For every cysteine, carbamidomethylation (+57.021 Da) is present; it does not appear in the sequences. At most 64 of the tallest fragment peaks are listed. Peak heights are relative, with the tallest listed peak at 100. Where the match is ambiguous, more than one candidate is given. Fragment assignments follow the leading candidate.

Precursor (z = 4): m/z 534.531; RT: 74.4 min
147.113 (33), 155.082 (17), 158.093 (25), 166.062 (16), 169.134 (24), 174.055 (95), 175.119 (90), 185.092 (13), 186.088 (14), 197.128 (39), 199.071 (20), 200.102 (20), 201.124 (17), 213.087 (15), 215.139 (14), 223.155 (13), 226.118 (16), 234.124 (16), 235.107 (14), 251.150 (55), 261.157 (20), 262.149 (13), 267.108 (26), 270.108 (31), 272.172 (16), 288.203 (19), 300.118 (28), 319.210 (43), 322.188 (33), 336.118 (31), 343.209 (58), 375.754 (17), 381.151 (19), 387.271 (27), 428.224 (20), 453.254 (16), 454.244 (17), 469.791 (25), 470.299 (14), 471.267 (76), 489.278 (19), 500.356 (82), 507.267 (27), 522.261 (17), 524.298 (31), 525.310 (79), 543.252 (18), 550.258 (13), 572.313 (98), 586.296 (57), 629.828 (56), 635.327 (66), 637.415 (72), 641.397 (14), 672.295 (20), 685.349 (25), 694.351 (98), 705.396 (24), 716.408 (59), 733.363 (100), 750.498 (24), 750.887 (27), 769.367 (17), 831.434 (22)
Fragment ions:
175.119	y1 +R
262.149	y2 +S
489.278	y4 +NL
716.408	y7 +GGL
831.434	y8 +N[Deamidated]
572.313	y11²⁺ +GRV
629.828	y12²⁺ +D
694.351	y13²⁺ +E
750.887	y14²⁺ +I
251.150	b2 +IH
322.188	b3 +A
507.267	b6 +AGG
635.327	b7 +Q
158.093	y1-NH3
471.267	y4-H2O
685.349	y13-H2O²⁺
223.155	a2
186.088	internal AGG
200.102	internal AAG
428.224	internal DGRV
Leading candidate: IHAAGGQIEDGRVN[Deamidated]GGLNLSR
Probability: 0.99
Competing matches: none found
Mods: deamidation on N14 | Monoisotopic mass: 2134.0879 Da | Bonds covered: 12 of 20 | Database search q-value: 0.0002 | Protein: Protein phosphatase ppm-1.G (ppm-1.G, P49595) | Protein positions: 365-385 | Observed mass: 2134.095 Da

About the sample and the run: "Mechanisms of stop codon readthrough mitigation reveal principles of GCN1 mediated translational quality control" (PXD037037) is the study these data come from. Species listed for the study: Caenorhabditis elegans and Homo sapiens. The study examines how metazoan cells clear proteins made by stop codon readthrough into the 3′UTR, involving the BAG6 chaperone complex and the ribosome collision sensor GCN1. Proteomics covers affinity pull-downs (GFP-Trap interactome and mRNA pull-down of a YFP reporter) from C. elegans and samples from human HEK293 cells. Proteolysis was carried out with trypsin. Instrument = Q Exactive HF; fragmentation = HCD.